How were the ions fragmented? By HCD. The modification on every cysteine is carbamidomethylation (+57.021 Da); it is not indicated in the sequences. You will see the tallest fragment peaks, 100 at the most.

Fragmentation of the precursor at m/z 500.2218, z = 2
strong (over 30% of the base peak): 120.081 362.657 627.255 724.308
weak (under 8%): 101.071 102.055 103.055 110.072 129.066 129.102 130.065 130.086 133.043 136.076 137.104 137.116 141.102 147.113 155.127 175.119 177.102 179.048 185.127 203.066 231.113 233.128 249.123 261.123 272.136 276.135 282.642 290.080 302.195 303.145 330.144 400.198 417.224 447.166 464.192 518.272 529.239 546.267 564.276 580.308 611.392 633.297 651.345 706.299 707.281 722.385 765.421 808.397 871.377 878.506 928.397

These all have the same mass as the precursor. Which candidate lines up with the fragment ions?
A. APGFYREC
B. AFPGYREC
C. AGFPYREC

Candidate C, AGFPYREC.

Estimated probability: 0.99
Peak assignments:
120.081 → immonium F
724.308 → y5
362.657 → y5^2+
627.255 → y4
464.192 → y3
136.076 → immonium Y
546.267 → int(PYRE)
417.224 → int(PYR)
707.281 → y5-NH3
233.128 → int(PY-CO)
928.397 → y7
129.066 → b2
447.166 → y3-NH3
179.048 → y1
871.377 → y6
290.080 → y2-H2O
101.071 → a2
261.123 → int(PY)
276.135 → b3
133.043 → immonium C(cam)
102.055 → immonium E
706.299 → y5-H2O